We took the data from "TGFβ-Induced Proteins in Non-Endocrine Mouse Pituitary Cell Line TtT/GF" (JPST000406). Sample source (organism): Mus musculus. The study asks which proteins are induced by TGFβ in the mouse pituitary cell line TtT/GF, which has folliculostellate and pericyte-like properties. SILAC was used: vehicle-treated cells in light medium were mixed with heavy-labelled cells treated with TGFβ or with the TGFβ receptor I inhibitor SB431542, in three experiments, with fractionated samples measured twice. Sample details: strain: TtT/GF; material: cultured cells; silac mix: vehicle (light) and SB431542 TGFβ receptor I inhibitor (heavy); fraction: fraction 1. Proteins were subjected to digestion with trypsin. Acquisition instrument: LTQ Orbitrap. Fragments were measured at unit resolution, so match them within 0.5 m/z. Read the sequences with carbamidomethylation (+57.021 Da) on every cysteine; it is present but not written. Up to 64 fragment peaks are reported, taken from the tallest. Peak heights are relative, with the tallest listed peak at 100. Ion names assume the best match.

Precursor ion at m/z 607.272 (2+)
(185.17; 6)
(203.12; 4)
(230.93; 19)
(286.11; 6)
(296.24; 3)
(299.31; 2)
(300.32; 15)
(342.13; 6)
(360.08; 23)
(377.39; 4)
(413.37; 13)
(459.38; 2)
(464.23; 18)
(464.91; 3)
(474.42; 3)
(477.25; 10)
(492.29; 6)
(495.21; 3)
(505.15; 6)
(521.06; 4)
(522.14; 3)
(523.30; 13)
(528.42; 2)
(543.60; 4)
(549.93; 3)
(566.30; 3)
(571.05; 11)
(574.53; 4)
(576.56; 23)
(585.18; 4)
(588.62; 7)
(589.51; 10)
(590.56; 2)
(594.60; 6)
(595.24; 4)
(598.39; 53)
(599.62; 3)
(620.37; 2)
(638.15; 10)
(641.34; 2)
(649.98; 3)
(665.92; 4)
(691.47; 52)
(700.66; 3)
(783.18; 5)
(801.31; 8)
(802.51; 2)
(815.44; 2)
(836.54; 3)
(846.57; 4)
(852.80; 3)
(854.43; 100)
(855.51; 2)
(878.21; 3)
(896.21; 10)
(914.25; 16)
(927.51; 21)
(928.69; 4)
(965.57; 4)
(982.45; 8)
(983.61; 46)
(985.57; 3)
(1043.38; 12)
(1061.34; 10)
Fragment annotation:
| m/z | ion |
|---|---|
| 203.12 | a(2) |
| 230.93 | b(2) |
| 300.32 | y(2) |
| 342.13 | b(3)-H2O |
| 360.08 | b(3) |
| 413.37 | y(3) |
| 505.15 | b(4)-H2O |
| 523.30 | b(4) |
| 576.56 | y(4) |
| 598.39 | p-H2O++ |
| 620.37 | b(5)-H2O |
| 638.15 | b(5) |
| 691.47 | y(5) |
| 783.18 | b(6)-H2O |
| 801.31 | b(6) |
| 836.54 | y(6)-H2O |
| 854.43 | y(6) |
| 855.51 | y(6) 13C |
| 896.21 | b(7)-H2O |
| 914.25 | b(7) |
| 965.57 | y(7)-H2O |
| 983.61 | y(7) |
| 1043.38 | b(8)-H2O |
| 1061.34 | b(8) |
Putative peptide: DDEYDYLFK[+6.0201] (prob. 0.99)
PTMs: a heavy SILAC label on K9; Elemental formula: C50[13C]6H74N10O20; Monoisotopic mass: 1212.5282 Da; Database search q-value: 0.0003